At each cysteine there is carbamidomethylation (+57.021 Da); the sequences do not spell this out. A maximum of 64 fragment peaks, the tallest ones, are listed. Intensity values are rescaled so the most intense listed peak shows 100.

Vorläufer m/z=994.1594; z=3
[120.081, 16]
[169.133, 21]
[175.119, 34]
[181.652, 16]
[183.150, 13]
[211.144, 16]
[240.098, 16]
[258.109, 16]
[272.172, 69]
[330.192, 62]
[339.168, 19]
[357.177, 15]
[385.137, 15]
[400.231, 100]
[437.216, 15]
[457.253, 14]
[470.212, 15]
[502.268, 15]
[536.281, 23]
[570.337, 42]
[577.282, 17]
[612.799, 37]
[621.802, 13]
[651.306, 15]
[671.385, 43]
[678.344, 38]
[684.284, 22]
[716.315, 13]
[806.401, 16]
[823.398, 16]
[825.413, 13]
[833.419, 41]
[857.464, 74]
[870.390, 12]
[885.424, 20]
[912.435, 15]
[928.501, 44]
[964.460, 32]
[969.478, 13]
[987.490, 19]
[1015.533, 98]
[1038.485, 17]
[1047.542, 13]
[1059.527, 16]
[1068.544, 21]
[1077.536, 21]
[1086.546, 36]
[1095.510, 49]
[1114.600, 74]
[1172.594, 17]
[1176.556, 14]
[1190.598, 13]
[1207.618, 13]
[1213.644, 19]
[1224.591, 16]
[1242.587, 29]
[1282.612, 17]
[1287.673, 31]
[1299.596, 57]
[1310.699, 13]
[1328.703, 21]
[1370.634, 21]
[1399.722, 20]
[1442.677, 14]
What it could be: {"TINAQQAELDSALLAAAGFGNTTADVFDR": "90%"}
Modifications: none | Elemental formula: C128H202N36O46 | Monoisotopic mass: 2979.4574 Da | Error: -0.3 ppm | Matched intensity: 19% | From protein: Mce-family protein Mce1A (mce1A, Q79FZ9) | Organism: Mycobacterium tuberculosis | Neutral mass: 2979.456 Da | Order taken from the database: T1-A12, L13-A16, N21-T22, T23-A24, F27-D28
What each peak is: 1299.596 y12 | 1095.510 y10 | 175.119 y1 | 1242.587 b12 | 536.281 y4 | 1370.634 y13 | 1038.485 y9 | 1282.612 y25-NH3++ | 120.081 immonium F | 823.398 y7 | 1224.591 b12-H2O | 437.216 y3 | 651.306 y5 | 621.802 y11++
Apparently also in the isolation window: EQVMLKEEVGPDDIADVVSAWTGIPAGR (3+, m/z 994.84): 258.109 b2 | 357.177 b3 | 400.231 y4 | 570.337 y6 | 671.385 y7 | 857.464 y8 | 928.501 y9 | 1015.533 y10 | 1086.546 b9 | 1114.600 y11 | 1328.703 y13

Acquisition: Material from Mycobacterium tuberculosis H37Rv was analysed. For digestion, trypsin was used. Data were collected on Orbitrap Eclipse.